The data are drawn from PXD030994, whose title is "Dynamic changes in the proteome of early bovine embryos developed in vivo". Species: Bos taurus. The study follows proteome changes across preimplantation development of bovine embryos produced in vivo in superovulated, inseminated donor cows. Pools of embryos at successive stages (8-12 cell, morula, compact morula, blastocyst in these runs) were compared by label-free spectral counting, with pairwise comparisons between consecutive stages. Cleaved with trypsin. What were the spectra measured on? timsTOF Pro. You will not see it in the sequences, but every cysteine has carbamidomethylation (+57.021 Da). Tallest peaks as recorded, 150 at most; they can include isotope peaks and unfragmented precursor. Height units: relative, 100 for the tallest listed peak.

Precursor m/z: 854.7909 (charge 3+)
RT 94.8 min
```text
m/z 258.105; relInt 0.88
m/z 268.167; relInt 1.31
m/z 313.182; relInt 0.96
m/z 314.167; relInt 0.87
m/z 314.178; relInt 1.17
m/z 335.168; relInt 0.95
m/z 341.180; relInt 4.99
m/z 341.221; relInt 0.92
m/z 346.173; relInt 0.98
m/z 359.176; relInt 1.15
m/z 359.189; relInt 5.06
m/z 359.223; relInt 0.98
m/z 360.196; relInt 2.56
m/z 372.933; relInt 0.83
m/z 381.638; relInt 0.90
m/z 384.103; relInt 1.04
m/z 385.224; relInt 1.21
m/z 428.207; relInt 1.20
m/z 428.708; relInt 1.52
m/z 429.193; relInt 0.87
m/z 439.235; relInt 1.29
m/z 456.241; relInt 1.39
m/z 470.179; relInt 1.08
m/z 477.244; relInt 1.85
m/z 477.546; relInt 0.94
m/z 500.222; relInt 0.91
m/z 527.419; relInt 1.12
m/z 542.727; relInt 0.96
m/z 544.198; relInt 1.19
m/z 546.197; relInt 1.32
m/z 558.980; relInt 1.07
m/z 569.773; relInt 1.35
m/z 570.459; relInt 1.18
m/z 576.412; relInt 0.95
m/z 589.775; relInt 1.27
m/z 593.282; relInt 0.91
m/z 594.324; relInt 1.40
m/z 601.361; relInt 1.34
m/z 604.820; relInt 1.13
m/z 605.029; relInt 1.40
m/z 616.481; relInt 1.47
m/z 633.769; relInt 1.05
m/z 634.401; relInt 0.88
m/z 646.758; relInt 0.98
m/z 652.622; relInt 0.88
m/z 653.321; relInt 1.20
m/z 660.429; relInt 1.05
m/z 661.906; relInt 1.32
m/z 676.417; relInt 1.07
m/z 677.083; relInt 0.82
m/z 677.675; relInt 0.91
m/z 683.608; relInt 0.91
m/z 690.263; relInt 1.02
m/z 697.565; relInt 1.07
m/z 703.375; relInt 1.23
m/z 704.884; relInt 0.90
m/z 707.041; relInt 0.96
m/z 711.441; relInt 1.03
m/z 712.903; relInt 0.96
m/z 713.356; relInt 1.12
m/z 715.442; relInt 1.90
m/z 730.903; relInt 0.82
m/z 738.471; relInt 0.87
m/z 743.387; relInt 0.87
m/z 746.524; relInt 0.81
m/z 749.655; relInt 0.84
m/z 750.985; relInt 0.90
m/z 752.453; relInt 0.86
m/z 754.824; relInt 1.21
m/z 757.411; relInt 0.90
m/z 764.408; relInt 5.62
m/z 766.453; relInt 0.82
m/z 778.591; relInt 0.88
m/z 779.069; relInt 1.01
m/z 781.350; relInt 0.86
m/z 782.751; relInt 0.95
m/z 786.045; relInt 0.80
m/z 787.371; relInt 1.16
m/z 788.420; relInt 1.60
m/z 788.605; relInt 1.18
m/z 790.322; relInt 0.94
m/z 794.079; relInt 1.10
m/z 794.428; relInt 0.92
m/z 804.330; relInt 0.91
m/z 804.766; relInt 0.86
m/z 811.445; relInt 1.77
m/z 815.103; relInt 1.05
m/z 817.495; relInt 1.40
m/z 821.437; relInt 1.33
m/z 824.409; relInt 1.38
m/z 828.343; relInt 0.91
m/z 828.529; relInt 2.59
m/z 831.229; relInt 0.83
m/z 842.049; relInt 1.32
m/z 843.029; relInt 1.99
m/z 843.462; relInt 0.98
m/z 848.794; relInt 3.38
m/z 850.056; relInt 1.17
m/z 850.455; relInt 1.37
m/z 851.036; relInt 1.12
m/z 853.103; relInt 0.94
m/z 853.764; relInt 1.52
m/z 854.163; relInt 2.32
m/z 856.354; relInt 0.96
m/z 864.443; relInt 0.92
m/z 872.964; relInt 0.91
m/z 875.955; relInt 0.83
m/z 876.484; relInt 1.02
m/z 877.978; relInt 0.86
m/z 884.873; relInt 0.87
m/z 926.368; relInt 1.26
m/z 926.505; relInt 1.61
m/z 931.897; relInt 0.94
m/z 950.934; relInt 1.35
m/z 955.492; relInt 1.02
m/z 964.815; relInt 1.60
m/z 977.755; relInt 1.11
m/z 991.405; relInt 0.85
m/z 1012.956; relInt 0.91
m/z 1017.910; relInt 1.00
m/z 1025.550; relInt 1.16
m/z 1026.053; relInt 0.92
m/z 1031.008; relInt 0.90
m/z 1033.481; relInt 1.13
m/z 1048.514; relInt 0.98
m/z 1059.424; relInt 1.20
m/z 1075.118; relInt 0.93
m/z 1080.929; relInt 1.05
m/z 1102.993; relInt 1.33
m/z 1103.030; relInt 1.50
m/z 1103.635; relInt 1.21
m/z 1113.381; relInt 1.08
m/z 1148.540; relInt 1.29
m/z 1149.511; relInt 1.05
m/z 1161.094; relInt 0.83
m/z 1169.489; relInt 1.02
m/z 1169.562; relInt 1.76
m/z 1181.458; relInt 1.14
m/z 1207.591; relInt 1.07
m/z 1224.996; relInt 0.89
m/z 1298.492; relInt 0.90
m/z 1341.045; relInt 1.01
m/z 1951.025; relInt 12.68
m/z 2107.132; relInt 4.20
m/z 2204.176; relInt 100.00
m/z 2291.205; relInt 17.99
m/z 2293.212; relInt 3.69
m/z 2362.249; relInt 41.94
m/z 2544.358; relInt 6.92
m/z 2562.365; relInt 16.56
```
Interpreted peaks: 715.442 y7, 828.529 y8, 811.445 y15 2+, 875.955 y16 2+, 1951.025 y18, 1025.550 y19 2+, 2107.132 y20, 2204.176 y21, 2291.205 y22, 764.408 y22 3+, 2362.249 y23, 359.189 b4, 456.241 b5, 1031.008 b21 2+, 341.180 b4-H2O, 594.324 b7-H2O, 794.428 b9-H2O, 848.794 p-H2O 3+, 2562.365 p, 429.193 VEEA internal, 1026.053 y19 2+ isotope
Peptide: TVASPGVTVEEAVEHIDIGGVTLLR
Certainty: good
Monoisotopic mass: 2561.3701 Da
Intensity explained: 60%
Source protein: Bifunctional purine biosynthesis protein ATIC (ATIC, Q0VCK0)
Precursor neutral mass: 2561.351 Da